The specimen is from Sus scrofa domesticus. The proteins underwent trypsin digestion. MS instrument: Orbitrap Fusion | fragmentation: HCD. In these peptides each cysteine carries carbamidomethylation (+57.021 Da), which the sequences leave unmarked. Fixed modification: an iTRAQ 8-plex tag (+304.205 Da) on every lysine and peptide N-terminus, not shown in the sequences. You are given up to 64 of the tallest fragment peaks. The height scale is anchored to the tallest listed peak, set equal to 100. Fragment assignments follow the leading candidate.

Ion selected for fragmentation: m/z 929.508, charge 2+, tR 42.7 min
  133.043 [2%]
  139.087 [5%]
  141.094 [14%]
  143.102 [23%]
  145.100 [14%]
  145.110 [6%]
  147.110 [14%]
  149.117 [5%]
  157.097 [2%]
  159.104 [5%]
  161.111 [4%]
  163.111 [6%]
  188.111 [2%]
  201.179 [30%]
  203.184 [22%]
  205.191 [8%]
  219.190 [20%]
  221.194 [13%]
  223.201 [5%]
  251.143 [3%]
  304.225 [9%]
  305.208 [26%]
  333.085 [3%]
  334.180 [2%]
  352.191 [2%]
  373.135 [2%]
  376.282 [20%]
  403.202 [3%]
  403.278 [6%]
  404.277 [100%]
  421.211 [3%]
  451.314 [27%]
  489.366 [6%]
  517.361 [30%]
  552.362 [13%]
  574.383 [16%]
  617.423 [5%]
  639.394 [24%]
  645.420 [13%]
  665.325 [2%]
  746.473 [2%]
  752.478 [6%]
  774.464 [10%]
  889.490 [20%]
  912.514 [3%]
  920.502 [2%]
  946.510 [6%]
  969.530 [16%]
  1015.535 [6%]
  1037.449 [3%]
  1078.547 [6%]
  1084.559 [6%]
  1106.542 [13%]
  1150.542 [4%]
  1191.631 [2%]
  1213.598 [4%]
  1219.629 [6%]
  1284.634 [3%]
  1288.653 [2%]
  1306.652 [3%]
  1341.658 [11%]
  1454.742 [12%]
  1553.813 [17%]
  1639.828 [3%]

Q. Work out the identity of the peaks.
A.
451.314 y1 +K
552.362 y2 +T
639.394 y3 +S
752.478 y4 +I
912.514 y5 +C
969.530 y6 +G
1084.559 y7 +D
1213.598 y8 +E
1284.634 y9 +A
1341.658 y10 +G
1454.742 y11 +L
404.277 b1 +V
517.361 b2 +L
574.383 b3 +G
645.420 b4 +A
774.464 b5 +E
889.490 b6 +D
946.510 b7 +G
1106.542 b8 +C
1219.629 b9 +I
1306.652 b10 +S
1288.653 b10-H2O
376.282 a1
489.366 a2
617.423 a4
746.473 a5
1078.547 a8
1191.631 a9
920.502 parent-H2O^2+
333.085 int(DGC)
373.135 int(GAED)
133.043 C(cam) immonium

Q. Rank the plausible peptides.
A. VLGAEDGCISTK
Probability correct: 0.99

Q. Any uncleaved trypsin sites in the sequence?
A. Missed cleavages: none.